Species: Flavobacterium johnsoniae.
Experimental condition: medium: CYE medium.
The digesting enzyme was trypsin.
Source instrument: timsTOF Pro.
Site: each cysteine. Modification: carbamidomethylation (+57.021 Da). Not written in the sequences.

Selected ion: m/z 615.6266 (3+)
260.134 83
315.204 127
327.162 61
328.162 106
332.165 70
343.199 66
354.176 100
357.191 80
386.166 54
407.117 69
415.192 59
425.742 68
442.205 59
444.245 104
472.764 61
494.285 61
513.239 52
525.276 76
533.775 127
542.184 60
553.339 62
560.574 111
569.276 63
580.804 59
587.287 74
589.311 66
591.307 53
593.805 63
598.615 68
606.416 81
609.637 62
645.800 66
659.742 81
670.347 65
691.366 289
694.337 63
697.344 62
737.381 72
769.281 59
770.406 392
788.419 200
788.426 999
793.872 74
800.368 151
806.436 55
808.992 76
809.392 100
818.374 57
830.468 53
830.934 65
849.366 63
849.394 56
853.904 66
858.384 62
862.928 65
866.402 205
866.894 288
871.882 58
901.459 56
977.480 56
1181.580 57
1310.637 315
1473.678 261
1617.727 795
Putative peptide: INGSYEN(deam)SESFRDVVK
Confidence in the match: very likely
Modifications: deamidation on N7
Elemental formula: C79H121N21O30
Theoretical neutral mass: 1843.8588 Da
Precursor neutral mass: 1843.858 Da
Order not fixed by the main ion series: G3-S4, S8-E9, S10-K16
Ion assignments: 354.18 b4-H2O, 425.74 y7(2+), 525.28 y9-NH3(2+), 533.78 y9(2+), 800.37 y14-H2O(2+), 866.40 y15(2+), 1181.58 y10, 1310.64 y11, 1473.68 y12, 1617.73 y14